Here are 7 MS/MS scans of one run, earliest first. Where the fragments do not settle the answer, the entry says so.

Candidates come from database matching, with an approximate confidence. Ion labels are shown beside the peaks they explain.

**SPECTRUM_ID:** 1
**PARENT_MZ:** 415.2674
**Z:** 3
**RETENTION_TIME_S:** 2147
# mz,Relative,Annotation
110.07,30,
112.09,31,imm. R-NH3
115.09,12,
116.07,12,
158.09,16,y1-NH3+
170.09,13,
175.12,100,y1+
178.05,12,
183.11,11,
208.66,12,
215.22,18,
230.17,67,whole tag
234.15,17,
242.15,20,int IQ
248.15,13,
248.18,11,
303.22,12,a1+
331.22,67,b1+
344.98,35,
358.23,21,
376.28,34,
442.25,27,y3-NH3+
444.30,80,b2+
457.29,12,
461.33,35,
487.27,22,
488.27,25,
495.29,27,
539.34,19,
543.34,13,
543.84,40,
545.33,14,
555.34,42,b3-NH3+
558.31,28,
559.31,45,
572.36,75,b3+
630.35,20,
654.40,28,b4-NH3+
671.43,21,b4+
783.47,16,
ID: [TMT6plex]-TIQVLQRR as its M+1 isotope
Conf.: 0.98

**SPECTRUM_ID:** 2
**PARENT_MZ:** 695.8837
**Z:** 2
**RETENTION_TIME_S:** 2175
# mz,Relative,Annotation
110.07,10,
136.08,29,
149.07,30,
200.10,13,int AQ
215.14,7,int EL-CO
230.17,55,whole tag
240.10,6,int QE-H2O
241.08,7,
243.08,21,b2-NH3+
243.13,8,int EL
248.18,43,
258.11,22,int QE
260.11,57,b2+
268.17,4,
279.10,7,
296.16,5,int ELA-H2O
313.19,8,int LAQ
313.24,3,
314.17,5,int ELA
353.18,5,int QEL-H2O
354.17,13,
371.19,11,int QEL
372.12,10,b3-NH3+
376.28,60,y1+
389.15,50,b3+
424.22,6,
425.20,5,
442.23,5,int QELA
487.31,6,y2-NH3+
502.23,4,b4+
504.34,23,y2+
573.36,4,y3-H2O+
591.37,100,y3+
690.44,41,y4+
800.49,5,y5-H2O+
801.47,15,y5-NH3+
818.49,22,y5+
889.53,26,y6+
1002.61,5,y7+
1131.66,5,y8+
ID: MQELAQVSQK[TMT6plex]
Conf.: 0.99

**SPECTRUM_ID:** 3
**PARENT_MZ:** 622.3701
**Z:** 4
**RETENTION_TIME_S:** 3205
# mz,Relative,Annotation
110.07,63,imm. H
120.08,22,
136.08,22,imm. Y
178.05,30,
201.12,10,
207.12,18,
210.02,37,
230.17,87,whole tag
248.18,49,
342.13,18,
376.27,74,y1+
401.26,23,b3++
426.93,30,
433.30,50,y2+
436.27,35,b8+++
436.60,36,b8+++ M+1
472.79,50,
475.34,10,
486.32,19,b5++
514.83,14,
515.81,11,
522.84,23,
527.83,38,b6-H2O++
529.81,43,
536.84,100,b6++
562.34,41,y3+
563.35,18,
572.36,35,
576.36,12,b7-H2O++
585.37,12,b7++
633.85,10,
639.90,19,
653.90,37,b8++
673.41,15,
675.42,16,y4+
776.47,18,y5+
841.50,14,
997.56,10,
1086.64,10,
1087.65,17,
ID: [TMT6plex]-K[TMT6plex]VDIGTPHIAGYTLEGK[TMT6plex]
Conf.: 0.99

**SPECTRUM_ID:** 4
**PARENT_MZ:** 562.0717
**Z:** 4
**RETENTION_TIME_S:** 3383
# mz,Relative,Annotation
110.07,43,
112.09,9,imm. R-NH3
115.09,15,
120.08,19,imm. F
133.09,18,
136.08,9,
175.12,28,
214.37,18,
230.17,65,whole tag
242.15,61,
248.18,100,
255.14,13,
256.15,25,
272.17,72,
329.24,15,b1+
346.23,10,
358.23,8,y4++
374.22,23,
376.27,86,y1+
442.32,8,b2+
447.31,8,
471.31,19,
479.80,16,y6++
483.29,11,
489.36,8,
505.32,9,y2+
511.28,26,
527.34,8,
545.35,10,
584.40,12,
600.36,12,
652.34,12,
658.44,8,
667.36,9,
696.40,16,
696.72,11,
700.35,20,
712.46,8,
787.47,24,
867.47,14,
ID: [TMT6plex]-VLPRDEFAESRPLEK[TMT6plex] as its M+1 isotope
Conf.: 0.70

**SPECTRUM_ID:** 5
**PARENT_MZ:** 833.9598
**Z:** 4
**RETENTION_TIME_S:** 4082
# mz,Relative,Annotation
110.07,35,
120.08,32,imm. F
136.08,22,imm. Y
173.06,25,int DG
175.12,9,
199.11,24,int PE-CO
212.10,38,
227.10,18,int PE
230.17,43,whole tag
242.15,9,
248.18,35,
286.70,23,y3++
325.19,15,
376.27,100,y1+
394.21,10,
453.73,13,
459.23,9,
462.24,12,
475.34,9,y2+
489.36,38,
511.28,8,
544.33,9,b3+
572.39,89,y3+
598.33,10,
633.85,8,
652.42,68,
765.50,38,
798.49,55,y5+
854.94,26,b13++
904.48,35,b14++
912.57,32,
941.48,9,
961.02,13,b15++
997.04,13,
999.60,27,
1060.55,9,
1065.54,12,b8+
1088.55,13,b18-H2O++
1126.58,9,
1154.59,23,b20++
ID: [TMT6plex]-SLNFATSDNRPLYVIASDGGLLPEPVK[TMT6plex] as its M+1 isotope
Conf.: 0.90

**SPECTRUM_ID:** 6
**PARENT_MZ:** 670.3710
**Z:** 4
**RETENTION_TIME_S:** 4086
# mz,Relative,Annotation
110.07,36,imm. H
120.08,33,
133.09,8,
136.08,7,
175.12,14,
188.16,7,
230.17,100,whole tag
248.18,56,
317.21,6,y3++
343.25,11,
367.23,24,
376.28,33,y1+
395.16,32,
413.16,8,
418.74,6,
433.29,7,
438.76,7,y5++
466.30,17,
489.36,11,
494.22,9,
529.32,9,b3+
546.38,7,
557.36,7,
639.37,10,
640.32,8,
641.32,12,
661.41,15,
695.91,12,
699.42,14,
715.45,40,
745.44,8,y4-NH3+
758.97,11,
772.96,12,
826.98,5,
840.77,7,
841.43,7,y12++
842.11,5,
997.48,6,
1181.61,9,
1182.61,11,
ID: [TMT6plex]-GLETPLRPPVHEMDNETRK[TMT6plex] as its M+1 isotope
Conf.: 0.55

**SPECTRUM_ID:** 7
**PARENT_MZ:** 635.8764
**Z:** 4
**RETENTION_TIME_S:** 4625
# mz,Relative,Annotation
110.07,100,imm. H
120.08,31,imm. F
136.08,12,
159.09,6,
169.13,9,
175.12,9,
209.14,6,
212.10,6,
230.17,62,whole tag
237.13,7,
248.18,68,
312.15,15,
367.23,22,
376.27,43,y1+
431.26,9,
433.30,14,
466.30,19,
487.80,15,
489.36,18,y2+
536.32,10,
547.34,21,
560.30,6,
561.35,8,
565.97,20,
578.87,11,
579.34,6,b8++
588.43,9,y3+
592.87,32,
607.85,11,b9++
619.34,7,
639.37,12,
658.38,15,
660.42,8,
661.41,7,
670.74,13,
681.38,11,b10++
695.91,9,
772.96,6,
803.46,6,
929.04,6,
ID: [TMT6plex]-RVELITTDGFLHPNQVLK[TMT6plex] as its M+2 isotope
Conf.: 0.80

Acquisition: For digestion, trypsin was used.